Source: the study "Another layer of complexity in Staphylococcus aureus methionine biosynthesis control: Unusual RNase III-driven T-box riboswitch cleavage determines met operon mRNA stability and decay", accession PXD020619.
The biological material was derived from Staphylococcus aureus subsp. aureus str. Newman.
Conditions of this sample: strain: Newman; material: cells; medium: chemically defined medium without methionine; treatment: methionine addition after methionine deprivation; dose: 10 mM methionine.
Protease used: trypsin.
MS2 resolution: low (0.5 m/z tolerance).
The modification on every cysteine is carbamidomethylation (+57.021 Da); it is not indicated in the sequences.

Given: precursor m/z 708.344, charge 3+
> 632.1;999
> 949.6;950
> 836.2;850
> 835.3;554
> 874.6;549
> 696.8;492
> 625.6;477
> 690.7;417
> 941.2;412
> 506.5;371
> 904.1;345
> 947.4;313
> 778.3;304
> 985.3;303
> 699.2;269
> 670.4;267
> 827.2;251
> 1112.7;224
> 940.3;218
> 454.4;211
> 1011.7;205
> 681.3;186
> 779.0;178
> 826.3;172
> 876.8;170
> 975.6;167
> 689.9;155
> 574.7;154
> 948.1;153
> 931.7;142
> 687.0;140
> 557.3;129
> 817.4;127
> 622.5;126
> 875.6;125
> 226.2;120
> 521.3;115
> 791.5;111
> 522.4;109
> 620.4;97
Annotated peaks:
y2	226.2
y4	454.4
y6	670.4
y7	817.4
y8	874.6
y9	1011.7
y9++	506.5
y10++	574.7
y14++	836.2
y15++	904.1
y16++	947.4
b8	975.6
b9	1112.7
b10++	625.6
b14++	835.3
b16++	949.6
b17++	985.3
y11-H2O++	622.5
b13++ or y13++	778.3
y8 isotope	875.6
Best hit: NDSK(+8)DFFLHHGFTDVEAK(+8) [0.99]
Mods: a heavy SILAC label on K4 and a heavy SILAC label on K18
Elemental formula: C83[13C]12H135N21[15N]4O30
Theoretical neutral mass: 2122.0091 Da
Cleavages seen: 11 of 17
Observed mass: 2122.010 Da